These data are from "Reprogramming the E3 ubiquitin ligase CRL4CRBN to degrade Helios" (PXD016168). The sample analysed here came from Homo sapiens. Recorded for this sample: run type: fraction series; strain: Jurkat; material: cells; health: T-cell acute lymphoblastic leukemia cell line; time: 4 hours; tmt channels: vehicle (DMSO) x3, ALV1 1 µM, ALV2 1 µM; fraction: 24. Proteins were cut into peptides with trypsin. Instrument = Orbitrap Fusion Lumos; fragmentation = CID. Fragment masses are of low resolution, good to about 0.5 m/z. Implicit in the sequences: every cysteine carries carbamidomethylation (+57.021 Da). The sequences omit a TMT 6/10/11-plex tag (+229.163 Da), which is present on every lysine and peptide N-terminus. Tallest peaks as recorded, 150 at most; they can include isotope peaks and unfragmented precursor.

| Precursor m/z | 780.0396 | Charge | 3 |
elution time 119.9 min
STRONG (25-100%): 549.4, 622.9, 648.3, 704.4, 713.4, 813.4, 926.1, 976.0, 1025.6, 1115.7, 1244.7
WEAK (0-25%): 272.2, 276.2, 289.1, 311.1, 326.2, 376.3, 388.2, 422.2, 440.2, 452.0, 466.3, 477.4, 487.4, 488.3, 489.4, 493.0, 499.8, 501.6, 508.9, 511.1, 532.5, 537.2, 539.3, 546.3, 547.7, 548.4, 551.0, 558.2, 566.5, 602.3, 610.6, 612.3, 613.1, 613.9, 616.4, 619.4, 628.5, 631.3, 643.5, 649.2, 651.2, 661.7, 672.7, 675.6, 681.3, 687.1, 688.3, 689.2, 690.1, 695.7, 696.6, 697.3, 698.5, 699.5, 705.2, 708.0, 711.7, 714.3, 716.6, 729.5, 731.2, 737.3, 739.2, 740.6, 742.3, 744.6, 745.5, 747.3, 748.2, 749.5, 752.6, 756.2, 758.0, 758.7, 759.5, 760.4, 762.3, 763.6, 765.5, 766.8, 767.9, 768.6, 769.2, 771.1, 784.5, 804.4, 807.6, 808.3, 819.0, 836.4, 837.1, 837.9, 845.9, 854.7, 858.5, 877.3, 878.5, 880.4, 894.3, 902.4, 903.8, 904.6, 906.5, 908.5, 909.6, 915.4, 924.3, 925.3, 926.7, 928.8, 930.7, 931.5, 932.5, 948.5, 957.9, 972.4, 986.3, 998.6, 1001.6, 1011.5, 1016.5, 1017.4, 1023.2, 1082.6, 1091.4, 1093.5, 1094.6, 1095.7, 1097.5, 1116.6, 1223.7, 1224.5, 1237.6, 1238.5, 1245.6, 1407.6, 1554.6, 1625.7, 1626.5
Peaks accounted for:
- y2, 289.1
- y3, 388.2
- y4, 487.4
- y5, 616.4
- y6, 713.4
- y7, 784.5
- y8, 931.5
- y9, 1094.6
- y9²⁺, 547.7
- y10, 1223.7
- y10²⁺, 612.3
- b3²⁺, 276.2
- b4, 698.5
- b5, 858.5
- b6, 915.4
- b7, 1016.5
- b7²⁺, 508.9
- b8, 1115.7
- b9, 1244.7
- b9²⁺, 622.9
- b10, 1407.6
- b10²⁺, 704.4
- b12, 1625.7
- b12²⁺, 813.4
- b15²⁺, 976.0
- b16²⁺, 1025.6
- b17²⁺, 1082.6
- y2-NH3, 272.2
- b9-H2O²⁺, 613.9
- b10-H2O²⁺, 695.7
- b4 M+1, 699.5
- y6 M+1, 714.3
- y8 M+1, 932.5
- b7 M+1, 1017.4
- y9 M+1, 1095.7
- b8 M+1, 1116.6
- y10 M+1, 1224.5
- b9 M+1, 1245.6
ID: AYSFCGTVEYM(ox)APEVVNR
Probability: 99%
Modifications: oxidation on M11 | Elemental formula: C100[13C]4H157N24[15N]O32S2 | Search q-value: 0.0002 | Measured neutral mass: 2337.097 Da | Residues whose order the peaks leave open: A1-S3